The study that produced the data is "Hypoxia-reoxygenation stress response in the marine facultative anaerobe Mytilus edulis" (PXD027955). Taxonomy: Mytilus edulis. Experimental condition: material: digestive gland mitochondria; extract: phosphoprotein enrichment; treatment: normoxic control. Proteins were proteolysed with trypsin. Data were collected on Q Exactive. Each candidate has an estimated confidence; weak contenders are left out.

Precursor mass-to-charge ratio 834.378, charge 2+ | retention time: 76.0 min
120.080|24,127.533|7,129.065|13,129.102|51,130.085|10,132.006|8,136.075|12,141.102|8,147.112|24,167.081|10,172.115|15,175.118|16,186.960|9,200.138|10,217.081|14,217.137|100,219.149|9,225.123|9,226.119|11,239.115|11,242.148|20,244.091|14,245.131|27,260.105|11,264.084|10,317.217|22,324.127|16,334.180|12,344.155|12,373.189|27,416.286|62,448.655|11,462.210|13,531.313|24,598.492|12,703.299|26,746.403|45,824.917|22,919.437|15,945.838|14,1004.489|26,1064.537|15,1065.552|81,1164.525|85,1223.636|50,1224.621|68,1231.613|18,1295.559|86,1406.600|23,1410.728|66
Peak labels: 147.11 -> y1 +K | 317.22 -> y3 +GI | 416.29 -> y4 +V | 531.31 -> y5 +D | 746.40 -> y7 +SQ | 1004.49 -> y9 +EE | 1164.53 -> y10 +C[+57.0215] | 1295.56 -> y11 +M | 245.13 -> b2 +ML | 373.19 -> b3 +Q | 129.10 -> y1-18 | 130.09 -> y1-17 | 1406.60 -> y12-17 | 217.14 -> a2 | 217.08 -> int ES | 242.15 -> int LQ | 244.09 -> int QD | 260.11 -> int QM
Candidate sequences:
  MLQMC[+57.0215]EESQDVGIK (99%)
Formula: C67H114N18O25S3; Monoisotopic mass: 1666.7365 Da; Bonds covered: 9 of 13; Protein: Synaptosomal-associated protein (MEDL_64888, A0A8S3VAL0); Location: 35-48; Precursor neutral mass: 1666.741 Da; Order not shown by the fragments: M1-L2, S8-Q9, G12-I13